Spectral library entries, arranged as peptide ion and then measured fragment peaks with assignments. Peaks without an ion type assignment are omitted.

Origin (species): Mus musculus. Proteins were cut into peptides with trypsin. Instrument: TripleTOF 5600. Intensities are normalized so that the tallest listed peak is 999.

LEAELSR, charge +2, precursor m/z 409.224
243.131:142 [b_2]  375.228:114 [y_3]
400.211:205 [parent-H2O^2+]  504.268:144 [y_4]
575.315:999 [y_5]  704.357:109 [y_6]
How sure: very likely, 90%
Alternative assignments: LEASIER (long shot, 5%)